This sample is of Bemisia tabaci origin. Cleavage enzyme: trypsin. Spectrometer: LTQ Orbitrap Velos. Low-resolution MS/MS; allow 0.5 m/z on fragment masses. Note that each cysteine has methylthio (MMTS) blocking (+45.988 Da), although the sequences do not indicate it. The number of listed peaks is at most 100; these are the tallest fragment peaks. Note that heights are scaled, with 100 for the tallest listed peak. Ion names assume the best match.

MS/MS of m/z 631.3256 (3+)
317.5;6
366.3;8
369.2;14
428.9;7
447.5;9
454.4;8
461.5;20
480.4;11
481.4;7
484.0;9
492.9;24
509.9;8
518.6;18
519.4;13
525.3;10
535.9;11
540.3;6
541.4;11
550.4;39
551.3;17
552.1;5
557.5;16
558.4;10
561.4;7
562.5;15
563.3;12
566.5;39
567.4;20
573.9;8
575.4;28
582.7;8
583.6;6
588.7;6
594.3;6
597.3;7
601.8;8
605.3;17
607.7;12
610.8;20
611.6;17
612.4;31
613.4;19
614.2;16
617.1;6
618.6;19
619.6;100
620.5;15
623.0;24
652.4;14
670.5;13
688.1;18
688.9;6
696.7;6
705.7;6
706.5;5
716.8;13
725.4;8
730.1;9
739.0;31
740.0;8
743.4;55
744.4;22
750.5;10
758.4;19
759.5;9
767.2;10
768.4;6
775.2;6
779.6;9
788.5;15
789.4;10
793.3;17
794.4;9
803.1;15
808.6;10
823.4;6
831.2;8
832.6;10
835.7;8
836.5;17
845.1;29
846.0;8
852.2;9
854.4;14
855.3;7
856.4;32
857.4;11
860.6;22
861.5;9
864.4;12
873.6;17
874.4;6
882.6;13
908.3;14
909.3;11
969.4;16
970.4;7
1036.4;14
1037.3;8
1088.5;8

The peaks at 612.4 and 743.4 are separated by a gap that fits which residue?
The residue mass of methionine (M) is 131.0, which matches the gap of 131.0.

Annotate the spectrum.
- y5, 525.3
- y6, 612.4
- y7, 743.4
- y8, 856.4
- y8^2+, 428.9
- y9^2+, 492.9
- y10^2+, 550.4
- y13^2+, 739.0
- y14^2+, 803.1
- y15^2+, 860.6
- b7, 793.3
- b8, 908.3
- b9, 1036.4
- b10^2+, 575.4
- b14^2+, 788.5
- b15^2+, 845.1
- b16^2+, 873.6
- y6-H2O, 594.3
- y7-H2O, 725.4
- b10-H2O^2+, 566.5
- y7 M+1, 744.4
- b7 M+1, 794.4
- y8 M+1, 857.4
- b8 M+1, 909.3
- b9 M+1, 1037.3

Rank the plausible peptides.
ATDKTFEDKLMSAHLGK (prob. 99%)